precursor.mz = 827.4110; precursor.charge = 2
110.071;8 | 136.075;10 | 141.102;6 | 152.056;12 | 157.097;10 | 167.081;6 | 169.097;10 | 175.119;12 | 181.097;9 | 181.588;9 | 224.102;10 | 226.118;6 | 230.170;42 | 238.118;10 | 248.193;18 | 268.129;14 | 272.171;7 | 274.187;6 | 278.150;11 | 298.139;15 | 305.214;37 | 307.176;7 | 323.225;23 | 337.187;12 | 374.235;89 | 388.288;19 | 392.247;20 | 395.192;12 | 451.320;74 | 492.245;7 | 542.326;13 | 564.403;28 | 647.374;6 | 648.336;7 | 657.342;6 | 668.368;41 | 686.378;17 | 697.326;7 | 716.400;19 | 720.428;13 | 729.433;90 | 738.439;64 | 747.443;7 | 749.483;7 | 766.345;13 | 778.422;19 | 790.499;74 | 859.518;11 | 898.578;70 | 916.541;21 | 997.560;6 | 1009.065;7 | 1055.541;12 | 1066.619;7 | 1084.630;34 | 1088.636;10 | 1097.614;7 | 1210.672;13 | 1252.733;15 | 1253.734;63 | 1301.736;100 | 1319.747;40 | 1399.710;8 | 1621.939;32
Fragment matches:
* 451.32 = y1 +K[TMTpro]
* 564.40 = y2 +L
* 790.50 = y4 +PE
* 697.33 = b4
* 859.52 = y5-H3PO4
* 916.54 = y6-H3PO4
* 1084.63 = y8-H3PO4
* 542.33 = b3-H3PO4
* 766.35 = b5-H3PO4
* 778.42 = prec-H3PO4 2+
* 226.12 = internal PAG
* 305.21 = tag ion
Peptide matches:
- [TMTpro]-S[Phospho]PAGS[Phospho]PELK[TMTpro] | 99%
Modifications: a TMTpro tag on the N-terminus, phosphorylation on S1, phosphorylation on S5 and a TMTpro tag on K9; Elemental formula: C54[13C]14H116N12[15N]4O26P2; Monoisotopic mass: 1652.8073 Da; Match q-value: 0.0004; Taxon: Mus musculus

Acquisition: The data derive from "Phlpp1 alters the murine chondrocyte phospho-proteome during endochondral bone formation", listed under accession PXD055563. The analysed material came from Mus musculus. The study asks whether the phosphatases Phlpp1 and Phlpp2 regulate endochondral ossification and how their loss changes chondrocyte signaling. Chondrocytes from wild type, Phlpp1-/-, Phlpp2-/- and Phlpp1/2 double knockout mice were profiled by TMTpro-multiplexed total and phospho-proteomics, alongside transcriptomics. Sample details: material: chondrocytes; extract: phosphopeptide enriched (Fe-NTA); fraction: 10. Protease: trypsin. The instrument used was Orbitrap Fusion Lumos.